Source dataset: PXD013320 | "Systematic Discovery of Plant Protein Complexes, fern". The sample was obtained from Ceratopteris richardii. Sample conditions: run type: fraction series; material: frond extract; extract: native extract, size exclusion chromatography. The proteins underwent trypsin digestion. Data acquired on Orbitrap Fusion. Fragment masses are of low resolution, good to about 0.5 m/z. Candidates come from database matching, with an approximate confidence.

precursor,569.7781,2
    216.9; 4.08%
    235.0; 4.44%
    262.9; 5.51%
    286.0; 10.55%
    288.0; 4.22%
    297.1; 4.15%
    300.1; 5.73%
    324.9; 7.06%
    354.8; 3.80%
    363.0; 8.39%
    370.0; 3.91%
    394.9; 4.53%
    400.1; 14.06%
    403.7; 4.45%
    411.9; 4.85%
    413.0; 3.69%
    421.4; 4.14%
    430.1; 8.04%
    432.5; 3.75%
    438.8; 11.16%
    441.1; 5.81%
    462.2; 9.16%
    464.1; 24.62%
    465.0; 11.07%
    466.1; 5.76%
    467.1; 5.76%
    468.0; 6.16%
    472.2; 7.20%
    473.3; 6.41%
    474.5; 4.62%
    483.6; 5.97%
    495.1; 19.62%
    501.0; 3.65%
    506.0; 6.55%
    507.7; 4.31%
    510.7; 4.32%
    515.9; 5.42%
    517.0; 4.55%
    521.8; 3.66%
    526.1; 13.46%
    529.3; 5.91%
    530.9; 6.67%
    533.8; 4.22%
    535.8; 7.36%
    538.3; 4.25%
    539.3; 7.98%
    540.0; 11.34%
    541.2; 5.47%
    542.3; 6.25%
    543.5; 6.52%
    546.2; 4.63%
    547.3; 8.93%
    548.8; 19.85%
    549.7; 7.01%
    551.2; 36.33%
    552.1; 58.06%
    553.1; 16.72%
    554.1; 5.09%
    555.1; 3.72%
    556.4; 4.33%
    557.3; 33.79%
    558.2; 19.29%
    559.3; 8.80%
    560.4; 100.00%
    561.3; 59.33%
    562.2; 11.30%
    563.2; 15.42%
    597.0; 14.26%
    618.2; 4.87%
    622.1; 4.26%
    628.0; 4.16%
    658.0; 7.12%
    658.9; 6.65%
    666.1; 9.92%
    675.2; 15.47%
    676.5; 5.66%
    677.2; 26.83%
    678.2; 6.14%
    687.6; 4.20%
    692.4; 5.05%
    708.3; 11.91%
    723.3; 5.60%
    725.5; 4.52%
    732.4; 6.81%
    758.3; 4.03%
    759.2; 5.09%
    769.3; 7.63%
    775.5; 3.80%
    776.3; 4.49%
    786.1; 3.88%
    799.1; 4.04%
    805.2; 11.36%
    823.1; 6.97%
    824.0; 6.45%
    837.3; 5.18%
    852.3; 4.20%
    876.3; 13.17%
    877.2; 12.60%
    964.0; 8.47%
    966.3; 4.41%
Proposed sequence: FDAQNVTTSR (99%)
Modified residues: none | Formula: C47H75N15O18 | Error: +0.2 ppm | Backbone bonds with an ion: 6 of 9 | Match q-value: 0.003 | Neutral mass: 1137.542 Da | Order taken from the database: F1-D2, T8-R10
Assignments: a2 = 235.0 | b2 = 262.9 | y3 = 363.0 | y8++ = 438.8 | b4 = 462.2 | y4 = 464.1 | y5-NH3 = 546.2 | prec-H2O++ = 560.4 | y5 = 563.2 | b6 = 675.2 | y6 = 677.2 | y6 iso1 = 678.2 | b7-H2O = 758.3 | b7-NH3 = 759.2 | b7 = 776.3 | y7 = 805.2 | y8 = 876.3